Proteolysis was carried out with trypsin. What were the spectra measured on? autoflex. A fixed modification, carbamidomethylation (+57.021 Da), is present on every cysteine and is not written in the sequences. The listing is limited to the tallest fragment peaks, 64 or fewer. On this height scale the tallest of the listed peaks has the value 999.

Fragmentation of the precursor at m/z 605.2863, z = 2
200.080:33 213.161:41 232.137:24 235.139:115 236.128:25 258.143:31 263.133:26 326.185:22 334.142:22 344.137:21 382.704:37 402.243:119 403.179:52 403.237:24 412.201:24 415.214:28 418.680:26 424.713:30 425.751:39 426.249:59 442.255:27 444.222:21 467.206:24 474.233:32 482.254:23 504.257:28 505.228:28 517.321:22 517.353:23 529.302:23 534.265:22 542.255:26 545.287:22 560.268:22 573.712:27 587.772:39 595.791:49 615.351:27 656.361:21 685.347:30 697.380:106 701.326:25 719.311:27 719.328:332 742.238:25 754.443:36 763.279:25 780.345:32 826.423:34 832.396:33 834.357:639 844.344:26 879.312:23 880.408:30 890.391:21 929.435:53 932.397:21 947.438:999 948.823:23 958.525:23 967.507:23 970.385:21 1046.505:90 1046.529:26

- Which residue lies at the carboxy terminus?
  Arginine (R)

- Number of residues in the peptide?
  It contains 11 residues.

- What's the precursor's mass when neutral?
  With 1.00728 as the proton mass, (m/z − 1.00728) × 2 = 1208.558 Da.

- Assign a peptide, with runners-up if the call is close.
  YVLDDSDGLGR
Estimated confidence: 99%

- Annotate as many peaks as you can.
  232.14 -> y2, 402.24 -> y4, 719.33 -> y7, 834.36 -> y8, 947.44 -> y9, 1046.51 -> y10, 263.13 -> b2, 701.33 -> y7-H2O, 929.44 -> y9-H2O, 235.14 -> a2, 213.16 -> internal VL

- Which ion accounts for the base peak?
  The identity of the m/z 947.438 peak is y9: the last 9 residues (LDDSDGLGR), charge 1+.

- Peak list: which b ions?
  b2.

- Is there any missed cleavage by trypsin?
  Zero missed sites.

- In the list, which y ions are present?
  y2, y4, y7, y8, y9 and y10.